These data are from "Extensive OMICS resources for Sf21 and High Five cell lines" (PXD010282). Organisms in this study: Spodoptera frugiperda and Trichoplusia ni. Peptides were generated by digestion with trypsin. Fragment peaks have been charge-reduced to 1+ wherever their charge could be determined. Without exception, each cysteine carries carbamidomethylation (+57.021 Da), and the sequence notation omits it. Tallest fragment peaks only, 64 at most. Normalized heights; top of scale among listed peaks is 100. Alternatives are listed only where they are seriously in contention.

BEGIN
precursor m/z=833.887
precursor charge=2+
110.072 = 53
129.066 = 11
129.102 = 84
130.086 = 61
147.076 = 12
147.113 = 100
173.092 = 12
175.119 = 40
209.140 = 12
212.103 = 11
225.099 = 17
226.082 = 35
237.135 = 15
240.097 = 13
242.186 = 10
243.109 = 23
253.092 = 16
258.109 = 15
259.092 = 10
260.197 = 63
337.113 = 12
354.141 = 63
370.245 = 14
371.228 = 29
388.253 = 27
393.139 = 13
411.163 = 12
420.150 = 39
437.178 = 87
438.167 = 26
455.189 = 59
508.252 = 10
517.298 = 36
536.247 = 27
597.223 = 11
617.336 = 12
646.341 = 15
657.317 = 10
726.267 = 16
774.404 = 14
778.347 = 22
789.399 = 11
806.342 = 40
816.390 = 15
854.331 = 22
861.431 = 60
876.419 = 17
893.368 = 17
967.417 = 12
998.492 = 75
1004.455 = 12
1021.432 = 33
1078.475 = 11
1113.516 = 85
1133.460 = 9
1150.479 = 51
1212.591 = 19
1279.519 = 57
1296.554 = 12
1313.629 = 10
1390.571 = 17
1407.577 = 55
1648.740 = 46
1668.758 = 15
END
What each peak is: 147.113 (y1) | 437.178 (b4-H2O) | 1113.516 (y9) | 129.102 (y1-H2O) | 998.492 (y8) | 260.197 (y2) | 354.141 (b3) | 130.086 (y1-NH3) | 861.431 (y7) | 455.189 (b4) | 1279.519 (b11) | 1407.577 (b12) | 110.072 (imm H) | 1150.479 (b10) | 806.342 (b7) | 517.298 (y4) | 226.082 (b2) | 1021.432 (b9) | 371.228 (y3-NH3) | 536.247 (b5-H2O) | 388.253 (y3) | 243.109 (int. NQ) | 778.347 (a7) | 1212.591 (y10) | 225.099 (int. HS) | 893.368 (b8) | 253.092 (int. DH) | 646.341 (y5) | 258.109 (int. QE) | 370.245 (y3-H2O) | 774.404 (y6) | 240.097 (int. QE-H2O) | 337.113 (b3-NH3) | 259.092 (int. EE) | 1313.629 (y11) | 657.317 (y11^2+) | 242.186 (y2-H2O)
Rank 1: (-17.03)-QNQTVDHSQEEQLK - very strong
Elemental formula: C68H107N21O28
Monoisotopic mass: 1665.7594 Da
Intensity explained: 76%
Bonds covered: 12 of 13
Order taken from the database: Q1-N2